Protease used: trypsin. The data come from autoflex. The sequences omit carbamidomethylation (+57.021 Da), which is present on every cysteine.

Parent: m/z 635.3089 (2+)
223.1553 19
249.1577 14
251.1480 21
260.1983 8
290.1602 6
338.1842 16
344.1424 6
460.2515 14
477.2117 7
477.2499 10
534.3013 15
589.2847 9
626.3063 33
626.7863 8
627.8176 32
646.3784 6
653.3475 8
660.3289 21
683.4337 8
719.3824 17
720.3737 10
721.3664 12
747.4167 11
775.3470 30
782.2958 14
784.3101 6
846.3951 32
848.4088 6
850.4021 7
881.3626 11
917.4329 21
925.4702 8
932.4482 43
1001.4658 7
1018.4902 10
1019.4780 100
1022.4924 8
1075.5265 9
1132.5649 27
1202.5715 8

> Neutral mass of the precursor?
It is 1268.603 Da, since (m/z − 1.00728) × 2 gives that value.

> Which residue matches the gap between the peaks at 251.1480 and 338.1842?
Gap 87.0362: serine (S), residue mass 87.0320.

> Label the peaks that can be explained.
y4	534.3013
y6 +GQ[+0.9840]	720.3737
y8 +PD	932.4482
y9 +S	1019.4780
y10 +L	1132.5649
b2 +HL	251.1480
b3 +S	338.1842
y9-H2O	1001.4658
b6-H2O	589.2847
b8-H2O	881.3626
a2	223.1553
precursor-H2O 2+	626.3063

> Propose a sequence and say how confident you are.
1. HLSPDGQ[+0.9840]YVPR (85%)

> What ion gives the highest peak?
mz=1019.4780; ion=y9; description=the last 9 residues (SPDGQYVPR), charge 1+

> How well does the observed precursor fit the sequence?
The error is -9.2 ppm relative to the theoretical m/z of 635.3148.

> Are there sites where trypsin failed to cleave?
None present.

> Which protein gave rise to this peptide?
Anterior gradient protein 2 homolog (AGR2, O95994), residues 117 to 127.